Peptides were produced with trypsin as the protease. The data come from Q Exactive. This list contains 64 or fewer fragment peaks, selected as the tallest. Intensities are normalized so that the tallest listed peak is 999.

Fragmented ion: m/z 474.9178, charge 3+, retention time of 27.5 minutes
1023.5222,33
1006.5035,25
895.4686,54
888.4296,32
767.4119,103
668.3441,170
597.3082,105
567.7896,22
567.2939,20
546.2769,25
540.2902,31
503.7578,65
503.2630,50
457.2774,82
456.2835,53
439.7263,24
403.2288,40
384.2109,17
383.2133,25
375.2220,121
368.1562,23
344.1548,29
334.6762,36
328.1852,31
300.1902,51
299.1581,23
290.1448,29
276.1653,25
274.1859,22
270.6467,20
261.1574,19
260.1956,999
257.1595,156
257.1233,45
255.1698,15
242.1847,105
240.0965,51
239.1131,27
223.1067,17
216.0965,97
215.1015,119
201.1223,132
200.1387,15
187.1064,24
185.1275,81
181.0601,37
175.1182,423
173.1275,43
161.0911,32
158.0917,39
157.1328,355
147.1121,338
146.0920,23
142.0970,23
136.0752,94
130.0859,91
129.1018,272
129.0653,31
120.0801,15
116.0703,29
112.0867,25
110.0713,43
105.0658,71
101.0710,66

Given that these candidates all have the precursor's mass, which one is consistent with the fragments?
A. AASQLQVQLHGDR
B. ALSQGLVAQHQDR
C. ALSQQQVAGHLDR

ALSQQQVAGHLDR, labeled C. Matched b and y fragment ions: 4 for A, 4 for B and 14 for C.

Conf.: 99%
Interpreted peaks: 101.0710: immonium Q, 110.0713: immonium H, 112.0867: immonium R-NH3, 157.1328: a2, 158.0917: y1-NH3, 175.1182: y1, 185.1275: b2, 270.6467: y4^2+, 290.1448: y2, 299.1581: y5^2+, 334.6762: y6^2+, 344.1548: int. SQQ, 384.2109: y7^2+, 403.2288: y3, 439.7263: y8-NH3^2+, 503.2630: y9-H2O^2+, 503.7578: y9-NH3^2+, 540.2902: y4, 567.2939: y10-H2O^2+, 567.7896: y10-NH3^2+, 597.3082: y5, 668.3441: y6, 767.4119: y7, 895.4686: y8, 1006.5035: y9-NH3, 1023.5222: y9